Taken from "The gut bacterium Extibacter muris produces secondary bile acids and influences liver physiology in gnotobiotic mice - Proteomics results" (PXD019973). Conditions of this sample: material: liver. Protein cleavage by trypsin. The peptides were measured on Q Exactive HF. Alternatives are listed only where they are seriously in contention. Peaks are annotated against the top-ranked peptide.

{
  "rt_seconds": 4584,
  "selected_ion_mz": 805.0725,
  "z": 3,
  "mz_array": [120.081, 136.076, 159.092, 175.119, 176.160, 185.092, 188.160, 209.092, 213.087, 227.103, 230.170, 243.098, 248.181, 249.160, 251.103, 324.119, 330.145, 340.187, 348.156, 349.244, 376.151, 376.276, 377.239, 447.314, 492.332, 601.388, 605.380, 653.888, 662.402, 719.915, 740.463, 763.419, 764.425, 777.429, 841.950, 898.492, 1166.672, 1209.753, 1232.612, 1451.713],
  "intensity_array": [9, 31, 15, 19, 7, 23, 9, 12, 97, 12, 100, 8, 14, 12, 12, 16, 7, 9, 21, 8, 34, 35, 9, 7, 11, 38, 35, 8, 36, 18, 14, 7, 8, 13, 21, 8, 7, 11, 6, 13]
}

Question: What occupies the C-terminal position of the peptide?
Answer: It is lysine (K).

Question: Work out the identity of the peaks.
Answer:
  376.276 y1
  601.388 y3
  492.332 y6++
  1209.753 y8
  605.380 y8++
  662.402 y9++
  719.915 y10++
  777.429 y11++
  841.950 y12++
  898.492 y13++
  243.098 b2
  740.463 y4-NH3
  653.888 y9-NH3++
  340.187 int(PEL)
  376.151 int(PDY)
  136.076 imm Y
  230.170 intact tag

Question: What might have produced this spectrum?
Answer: (+42.01)-AEPDYIEDDNPELIRPQK(+229.16)
Chance of being right: 0.99
Alternatives: none found